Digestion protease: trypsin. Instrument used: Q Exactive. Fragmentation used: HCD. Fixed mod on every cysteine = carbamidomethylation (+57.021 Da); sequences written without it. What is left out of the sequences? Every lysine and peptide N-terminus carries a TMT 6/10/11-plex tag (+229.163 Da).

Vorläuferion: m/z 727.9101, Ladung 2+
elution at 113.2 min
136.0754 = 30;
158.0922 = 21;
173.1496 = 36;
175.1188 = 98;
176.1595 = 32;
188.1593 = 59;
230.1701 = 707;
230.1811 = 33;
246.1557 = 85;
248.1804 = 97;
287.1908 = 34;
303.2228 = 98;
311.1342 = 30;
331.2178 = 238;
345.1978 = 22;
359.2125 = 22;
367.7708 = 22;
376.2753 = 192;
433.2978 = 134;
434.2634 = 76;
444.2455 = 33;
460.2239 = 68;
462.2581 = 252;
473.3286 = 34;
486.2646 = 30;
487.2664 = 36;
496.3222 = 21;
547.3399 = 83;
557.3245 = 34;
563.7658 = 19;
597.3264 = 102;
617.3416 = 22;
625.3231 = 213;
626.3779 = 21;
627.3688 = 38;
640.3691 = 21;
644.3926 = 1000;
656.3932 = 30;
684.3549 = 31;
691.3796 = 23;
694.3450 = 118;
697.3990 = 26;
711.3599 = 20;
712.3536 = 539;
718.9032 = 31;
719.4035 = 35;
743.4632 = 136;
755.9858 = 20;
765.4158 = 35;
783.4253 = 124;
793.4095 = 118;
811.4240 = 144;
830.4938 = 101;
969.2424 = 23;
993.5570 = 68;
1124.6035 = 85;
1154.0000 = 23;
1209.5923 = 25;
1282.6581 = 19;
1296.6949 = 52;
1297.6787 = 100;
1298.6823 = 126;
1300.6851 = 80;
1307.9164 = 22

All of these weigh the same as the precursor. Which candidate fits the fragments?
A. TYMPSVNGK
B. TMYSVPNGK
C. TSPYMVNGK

B: TMYSVPNGK.

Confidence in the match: 0.99
Fragment ions: imm Y 136.0754; whole tag 230.1701; a1+ 303.2228; b1+ 331.2178; y1+ 376.2753; y2+ 433.2978; a2+ 434.2634; b2-H2O+ 444.2455; b2+ 462.2581; y3+ 547.3399; a3+ 597.3264; b3+ 625.3231; y4-H2O+ 626.3779; y4-NH3+ 627.3688; y4+ 644.3926; a4+ 684.3549; b4-H2O+ 694.3450; b4+ 712.3536; prec-H2O++ 718.9032; prec-H2O++ 13C 719.4035; y5+ 743.4632; a5+ 783.4253; b5-H2O+ 793.4095; b5+ 811.4240; y6+ 830.4938; y7+ 993.5570; y8+ 1124.6035